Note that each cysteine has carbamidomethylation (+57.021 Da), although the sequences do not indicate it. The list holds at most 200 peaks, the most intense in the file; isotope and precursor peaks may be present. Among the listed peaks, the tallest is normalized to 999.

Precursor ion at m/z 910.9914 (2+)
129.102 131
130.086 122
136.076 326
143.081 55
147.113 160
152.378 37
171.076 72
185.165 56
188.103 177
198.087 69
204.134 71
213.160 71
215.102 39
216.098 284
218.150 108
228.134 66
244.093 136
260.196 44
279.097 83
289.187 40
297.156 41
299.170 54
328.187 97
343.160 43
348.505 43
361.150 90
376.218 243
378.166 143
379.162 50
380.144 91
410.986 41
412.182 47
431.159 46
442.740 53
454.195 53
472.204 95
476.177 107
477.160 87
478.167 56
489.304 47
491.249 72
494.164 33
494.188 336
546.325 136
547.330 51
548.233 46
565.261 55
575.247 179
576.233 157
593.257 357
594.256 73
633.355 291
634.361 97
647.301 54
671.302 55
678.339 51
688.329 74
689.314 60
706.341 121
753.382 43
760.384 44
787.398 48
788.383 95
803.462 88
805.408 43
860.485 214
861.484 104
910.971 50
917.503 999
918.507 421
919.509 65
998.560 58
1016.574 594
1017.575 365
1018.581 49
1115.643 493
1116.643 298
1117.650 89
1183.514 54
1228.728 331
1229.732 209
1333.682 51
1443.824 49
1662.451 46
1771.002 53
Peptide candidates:
1. NTYDVIVVGGGISGLSAAK (confidence 99%)
Modifications: none; Chemical formula: C80H133N21O27; Error: +0.1 ppm; Bond coverage: 16 of 18; Species: Dicentrarchus labrax; Neutral mass: 1819.968 Da; Order taken from the database: N1-T2, G11-I12
Annotated peaks: 129.102 -> y1-18, 130.086 -> y1-17, 136.076 -> immonium Y, 143.081 -> int(AA), 147.113 -> y1, 185.165 -> int(VI-28), 188.103 -> a2, 198.087 -> b2-18, 213.160 -> int(VI), 215.102 -> int(DV), 216.098 -> b2, 218.150 -> y2, 228.134 -> int(GGI), 279.097 -> int(YD), 289.187 -> y3, 328.187 -> int(DVI), 361.150 -> b3-18, 376.218 -> y4, 378.166 -> int(YDV), 379.162 -> b3, 380.144 -> int(TYD), 476.177 -> b4-18, 477.160 -> b4-17, 478.167 -> b4-17 iso1, 489.304 -> y5, 491.249 -> int(YDVI), 494.188 -> b4, 546.325 -> y6, 547.330 -> y6 iso1, 565.261 -> a5, 575.247 -> b5-18, 576.233 -> b5-17, 593.257 -> b5, 594.256 -> b5 iso1, 633.355 -> y7, 634.361 -> y7 iso1, 688.329 -> b6-18, 689.314 -> b6-17, 706.341 -> b6, 787.398 -> b7-18, 788.383 -> b7-17, 803.462 -> y9, 805.408 -> b7, 860.485 -> y10, 861.484 -> y10 iso1, 917.503 -> y11, 918.507 -> y11 iso1, 919.509 -> y11 iso2, 998.560 -> y12-18, 1016.574 -> y12, 1017.575 -> y12 iso1, 1018.581 -> y12 iso2, 1115.643 -> y13, 1116.643 -> y13 iso1, 1117.650 -> y13 iso2, 1228.728 -> y14, 1229.732 -> y14 iso1

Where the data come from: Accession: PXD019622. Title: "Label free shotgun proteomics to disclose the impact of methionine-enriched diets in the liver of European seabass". Organism: Dicentrarchus labrax. Experimental condition: material: liver; time: 85 days of feeding. The protease used was trypsin. Spectra were acquired on Q Exactive.